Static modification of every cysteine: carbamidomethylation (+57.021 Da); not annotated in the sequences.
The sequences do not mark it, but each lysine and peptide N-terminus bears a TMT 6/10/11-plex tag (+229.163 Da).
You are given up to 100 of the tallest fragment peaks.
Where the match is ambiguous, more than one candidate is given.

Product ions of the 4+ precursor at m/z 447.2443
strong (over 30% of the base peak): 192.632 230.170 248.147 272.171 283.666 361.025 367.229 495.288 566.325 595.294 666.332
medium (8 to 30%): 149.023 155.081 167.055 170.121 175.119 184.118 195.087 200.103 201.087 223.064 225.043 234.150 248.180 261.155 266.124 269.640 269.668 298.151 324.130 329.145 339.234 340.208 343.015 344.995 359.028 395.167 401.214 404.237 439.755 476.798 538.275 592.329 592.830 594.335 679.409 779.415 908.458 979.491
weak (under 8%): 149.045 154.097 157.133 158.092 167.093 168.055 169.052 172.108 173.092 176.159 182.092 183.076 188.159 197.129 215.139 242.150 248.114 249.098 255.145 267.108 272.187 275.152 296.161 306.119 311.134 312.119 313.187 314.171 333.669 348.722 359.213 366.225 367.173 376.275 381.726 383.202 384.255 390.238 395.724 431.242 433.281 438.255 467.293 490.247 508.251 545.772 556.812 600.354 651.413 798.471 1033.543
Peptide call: HQALQAEIAGHEPR (prob. 99%)
Calculated mass: 1784.9485 Da
Precursor error: -0.2 ppm
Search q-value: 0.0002
Precursor neutral mass: 1784.948 Da
Fragment assignments: 158.092 y1-NH3, 167.093 int GH-CO, 172.108 int QA-CO, 173.092 int AE-CO, 175.119 y1, 183.076 int AE-H2O, 184.118 b1^2+, 195.087 int GH, 200.103 int QA, 201.087 int AE, 230.170 cleaved tag, 242.150 int LQ, 248.147 b2^2+, 249.098 int HE-H2O, 255.145 y2-NH3, 266.124 int AGH, 267.108 int HE, 269.640 y4^2+, 272.171 y2, 275.152 b3-NH3^2+, 283.666 b3^2+, 296.161 int AEI-H2O, 298.151 y5^2+, 306.119 int GHE-H2O, 311.134 int QAE-H2O, 313.187 int QAL, 314.171 int AEI, 324.130 int GHE, 329.145 int QAE, 333.669 y6^2+, 339.234 a1, 340.208 b4^2+, 367.229 b1, 383.202 y3-H2O, 395.167 int AGHE, 395.724 b5-NH3^2+, 401.214 y3, 404.237 b5^2+, 431.242 b6-NH3^2+, 439.755 b6^2+, 467.293 a2, 490.247 y9^2+, 495.288 b2, 538.275 y4, 545.772 y10-NH3^2+, 566.325 b3, 595.294 y5, 651.413 a4, 666.332 y6, 679.409 b4, 779.415 y7, 908.458 y8, 979.491 y9

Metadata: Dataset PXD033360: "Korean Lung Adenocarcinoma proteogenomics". Taxonomy: Homo sapiens. Conditions of this sample: material: lung tissue; clinical group: never-smoker lung adenocarcinoma without EGFR or ALK alteration; extract: tryptic peptides, high-pH reversed-phase fraction, global proteome; fraction: 3. Peptides were produced with trypsin as the protease. Which instrument and fragmentation? Q Exactive and HCD.